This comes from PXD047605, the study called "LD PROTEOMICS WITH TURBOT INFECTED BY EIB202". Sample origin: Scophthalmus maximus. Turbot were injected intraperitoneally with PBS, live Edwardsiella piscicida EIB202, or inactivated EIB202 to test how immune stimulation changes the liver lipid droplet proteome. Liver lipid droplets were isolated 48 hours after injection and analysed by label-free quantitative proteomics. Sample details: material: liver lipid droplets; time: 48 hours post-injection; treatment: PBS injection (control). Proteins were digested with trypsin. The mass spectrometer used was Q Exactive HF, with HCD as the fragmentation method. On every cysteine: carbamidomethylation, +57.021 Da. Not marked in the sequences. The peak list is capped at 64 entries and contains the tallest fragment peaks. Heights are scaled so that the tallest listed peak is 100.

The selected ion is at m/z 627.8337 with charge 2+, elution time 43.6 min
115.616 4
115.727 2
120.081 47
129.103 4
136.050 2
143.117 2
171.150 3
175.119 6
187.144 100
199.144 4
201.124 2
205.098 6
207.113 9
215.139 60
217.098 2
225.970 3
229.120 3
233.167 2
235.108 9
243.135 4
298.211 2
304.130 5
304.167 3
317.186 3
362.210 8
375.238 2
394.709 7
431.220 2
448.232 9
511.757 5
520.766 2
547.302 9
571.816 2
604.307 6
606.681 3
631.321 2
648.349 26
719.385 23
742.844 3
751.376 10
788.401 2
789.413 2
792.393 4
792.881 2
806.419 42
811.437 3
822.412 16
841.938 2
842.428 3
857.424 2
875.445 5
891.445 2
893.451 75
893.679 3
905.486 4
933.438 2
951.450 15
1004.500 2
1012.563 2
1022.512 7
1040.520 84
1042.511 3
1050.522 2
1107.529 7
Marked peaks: [(120.081, "imm F"), (175.119, "y1+"), (187.144, "a2+"), (201.124, "TV internal"), (207.113, "FS-CO internal"), (215.139, "b2+"), (217.098, "FS-H2O internal"), (235.108, "FS internal"), (362.210, "b3+"), (394.709, "y7-H2O++"), (448.232, "y3+"), (511.757, "y9-H2O++"), (520.766, "y9++"), (547.302, "y4+"), (631.321, "y5-NH3+"), (648.349, "y5+"), (719.385, "y6+"), (788.401, "y7-H2O+"), (789.413, "b8-H2O+"), (806.419, "y7+"), (875.445, "y8-H2O+"), (893.451, "y8+"), (1022.512, "y9-H2O+"), (1040.520, "y9+")]
Plausible peptides:
#1 TLFSSATVCLR	strong
Modifications: only the fixed ones
Formula: C54H91N15O17S
Monoisotopic mass: 1253.6438 Da
Matched intensity: 78%
Backbone bonds with an ion: 8 of 10
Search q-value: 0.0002
Precursor neutral mass: 1253.653 Da
Order not fixed by the main ion series: T1-L2, C9-L10
Probably co-isolated: FGVEAFNDSLR, 2+, precursor 627.81. Ions: b2+ 205.098, b3+ 304.167, y3+ 375.238, y5+ 604.307, y6+ 751.376, y7+ 822.412, y8+ 951.450, y9+ 1050.522